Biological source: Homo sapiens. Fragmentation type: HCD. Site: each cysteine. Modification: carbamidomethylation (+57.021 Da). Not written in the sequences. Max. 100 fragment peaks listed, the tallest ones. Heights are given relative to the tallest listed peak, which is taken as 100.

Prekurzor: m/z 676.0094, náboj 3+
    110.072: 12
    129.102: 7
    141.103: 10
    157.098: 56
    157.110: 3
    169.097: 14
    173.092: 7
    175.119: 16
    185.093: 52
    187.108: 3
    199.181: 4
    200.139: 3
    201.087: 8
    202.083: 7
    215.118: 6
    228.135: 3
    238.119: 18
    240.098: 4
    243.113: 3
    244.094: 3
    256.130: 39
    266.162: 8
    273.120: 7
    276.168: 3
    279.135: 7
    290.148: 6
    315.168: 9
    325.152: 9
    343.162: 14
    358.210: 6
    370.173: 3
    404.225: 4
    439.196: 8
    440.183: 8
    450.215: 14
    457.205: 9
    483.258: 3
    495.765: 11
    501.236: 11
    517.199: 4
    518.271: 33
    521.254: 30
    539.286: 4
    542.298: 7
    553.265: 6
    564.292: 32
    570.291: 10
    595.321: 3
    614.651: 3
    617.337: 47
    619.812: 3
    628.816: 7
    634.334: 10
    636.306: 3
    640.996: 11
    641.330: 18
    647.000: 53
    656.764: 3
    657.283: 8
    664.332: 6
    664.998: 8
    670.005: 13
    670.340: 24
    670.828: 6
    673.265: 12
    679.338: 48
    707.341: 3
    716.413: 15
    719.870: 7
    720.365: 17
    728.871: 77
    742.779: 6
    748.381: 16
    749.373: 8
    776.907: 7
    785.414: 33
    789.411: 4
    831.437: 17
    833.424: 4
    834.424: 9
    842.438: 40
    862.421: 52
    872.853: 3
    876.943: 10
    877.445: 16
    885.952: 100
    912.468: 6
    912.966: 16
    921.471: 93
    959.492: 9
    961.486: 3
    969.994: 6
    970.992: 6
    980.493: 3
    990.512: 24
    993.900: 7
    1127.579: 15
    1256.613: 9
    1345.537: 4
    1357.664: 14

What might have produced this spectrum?
SPASNIVTEHKNNLASGMR (firm, 99%)

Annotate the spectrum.
imm(H) at 110.072, int PA-CO at 141.103, a2 at 157.098, y1-H2O at 157.110, int PA at 169.097, y1 at 175.119, b2 at 185.093, int SN at 202.083, a3 at 228.135, b3-H2O at 238.119, b3 at 256.130, int HK at 266.162, int ASN at 273.120, a4 at 315.168, b4-H2O at 325.152, b4 at 343.162, int PASN at 370.173, b5-H2O at 439.196, b5-NH3 at 440.183, y4 at 450.215, b5 at 457.205, int PASNI at 483.258, y9^2 at 495.765, y5 at 521.254, a6 at 542.298, b6-NH3 at 553.265, y10^2 at 564.292, b6 at 570.291, y17^3 at 614.651, y11-H2O^2 at 619.812, y11^2 at 628.816, y6 at 634.334, y18^3 at 647.000, precursor-H2O^3 at 670.005, precursor-NH3^3 at 670.340, y12-NH3^2 at 670.828, y12^2 at 679.338, y13-H2O^2 at 719.870, y13-NH3^2 at 720.365, y13^2 at 728.871, y7 at 748.381, y14-NH3^2 at 776.907, y14^2 at 785.414, y15-H2O^2 at 833.424, y15^2 at 842.438, y8 at 862.421, y16-H2O^2 at 876.943, y16-NH3^2 at 877.445, y16^2 at 885.952, y17-H2O^2 at 912.468, y17-NH3^2 at 912.966, y17^2 at 921.471, y18-NH3^2 at 961.486, y18^2 at 969.994, y9 at 990.512, y10 at 1127.579, y11 at 1256.613, y12 at 1357.664